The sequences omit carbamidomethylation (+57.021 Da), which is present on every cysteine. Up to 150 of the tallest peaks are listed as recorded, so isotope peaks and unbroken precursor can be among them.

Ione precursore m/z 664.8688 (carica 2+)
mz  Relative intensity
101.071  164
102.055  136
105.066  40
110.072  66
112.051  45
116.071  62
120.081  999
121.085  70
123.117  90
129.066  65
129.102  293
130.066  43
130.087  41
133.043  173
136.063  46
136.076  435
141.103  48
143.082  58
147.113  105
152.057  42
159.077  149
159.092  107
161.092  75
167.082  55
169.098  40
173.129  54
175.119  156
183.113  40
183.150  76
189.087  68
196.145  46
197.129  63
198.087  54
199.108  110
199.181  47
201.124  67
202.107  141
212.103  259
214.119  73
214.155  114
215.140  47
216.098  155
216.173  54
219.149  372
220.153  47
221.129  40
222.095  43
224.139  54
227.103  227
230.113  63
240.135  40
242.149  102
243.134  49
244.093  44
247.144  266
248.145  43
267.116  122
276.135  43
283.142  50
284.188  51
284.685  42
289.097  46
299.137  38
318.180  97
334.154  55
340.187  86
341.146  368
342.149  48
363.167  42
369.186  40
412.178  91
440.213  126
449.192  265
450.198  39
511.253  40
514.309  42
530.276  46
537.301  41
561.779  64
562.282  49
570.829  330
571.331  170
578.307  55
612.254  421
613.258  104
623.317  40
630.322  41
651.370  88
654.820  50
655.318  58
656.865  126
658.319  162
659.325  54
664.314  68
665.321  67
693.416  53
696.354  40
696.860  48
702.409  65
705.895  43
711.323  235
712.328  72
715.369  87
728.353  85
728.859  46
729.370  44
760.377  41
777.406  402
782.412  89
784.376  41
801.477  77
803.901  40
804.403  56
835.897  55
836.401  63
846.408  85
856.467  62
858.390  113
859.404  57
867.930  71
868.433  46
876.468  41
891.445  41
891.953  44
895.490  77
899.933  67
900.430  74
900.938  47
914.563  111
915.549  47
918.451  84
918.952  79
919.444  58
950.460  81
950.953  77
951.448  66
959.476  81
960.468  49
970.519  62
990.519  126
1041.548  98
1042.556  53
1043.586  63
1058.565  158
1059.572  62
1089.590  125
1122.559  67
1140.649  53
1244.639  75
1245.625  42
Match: STPELVDVLVEK
Confidence: very likely, 90%
PTMs: none
Precursor mass error: -0.3 ppm
Explained intensity: 11%
Bonds covered: 6 of 11
Protein match: fumarate reductase (NADH) (FRD, D7FSV9)
Location: 99-110
Observed mass: 1327.723 Da
Peaks accounted for: {"570.829": "y10^2+", "129.102": "y1-18", "571.331": "y10^2+ M+1", "102.055": "Imm-E", "914.563": "y8", "147.113": "y1", "801.477": "y7", "161.092": "a2", "189.087": "b2", "702.409": "y6", "1043.586": "y9", "1140.649": "y10", "130.087": "y1-17"}
Likely also present: VFAPNEVTGASQFWYLMHQM(ox)RK, charge 4, m/z 664.83; its peaks: b2 247.144, b3 318.180, y4 578.307, b6 658.319, y5 715.369, y6 846.408, y8 1122.559

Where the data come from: The biological source of the sample is Ectocarpus siliculosus. Conditions of this sample: strain: Ec32; material: histones from isolated nuclei; extract: acid-extracted histones, SDS-PAGE gel band, protease digest. The protease used was trypsin. Data were collected with HCD fragmentation on Q Exactive HF-X.